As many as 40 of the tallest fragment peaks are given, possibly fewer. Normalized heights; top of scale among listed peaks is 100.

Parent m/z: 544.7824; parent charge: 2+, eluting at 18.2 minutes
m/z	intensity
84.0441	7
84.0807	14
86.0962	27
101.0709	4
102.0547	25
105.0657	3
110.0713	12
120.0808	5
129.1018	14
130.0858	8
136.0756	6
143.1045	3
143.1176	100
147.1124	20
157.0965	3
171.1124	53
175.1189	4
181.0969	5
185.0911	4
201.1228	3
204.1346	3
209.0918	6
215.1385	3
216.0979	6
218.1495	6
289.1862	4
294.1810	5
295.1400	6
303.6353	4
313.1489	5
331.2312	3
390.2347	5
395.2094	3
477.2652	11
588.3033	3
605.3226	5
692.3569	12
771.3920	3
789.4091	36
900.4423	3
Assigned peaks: y1 +K = 147.1124, y2 +A = 218.1495, y3 +A = 289.1862, y4 +T = 390.2347, y5 +S = 477.2652, y6 +Q = 605.3226, y7 +S = 692.3569, y8 +P = 789.4091, y8^2 = 395.2094, b2 +GL = 171.1124, y1-H2O = 129.1018, y1-NH3 = 130.0858, y2-NH3 = 201.1228, y6-NH3 = 588.3033, y8-H2O = 771.3920, y9-H2O = 900.4423, a2 = 143.1176, internal PS-CO = 157.0965, internal PS = 185.0911, internal SQ = 216.0979, internal PSQ-H2O = 295.1400, internal PSQ = 313.1489, E-H2O immonium = 84.0441, K-NH3 immonium = 84.0807, L/I immonium = 86.0962, Q immonium = 101.0709, E immonium = 102.0547
Suggested sequence: GLEPSQSTAAK [0.99]
Theoretical neutral mass: 1087.5510 Da; Error: -0.6 ppm; Share of listed intensity explained: 86%; Backbone bonds with an ion: 9 of 10; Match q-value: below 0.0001; Protein: ATP-dependent RNA helicase DDX24 (DDX24, Q9GZR7); Position in protein: 162-172; Residues the ladder does not order: G1-L2

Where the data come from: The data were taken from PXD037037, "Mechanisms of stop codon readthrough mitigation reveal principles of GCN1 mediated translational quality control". The study's record names Caenorhabditis elegans and Homo sapiens. The digestion used trypsin. Spectra from Q Exactive HF, fragmentation method HCD.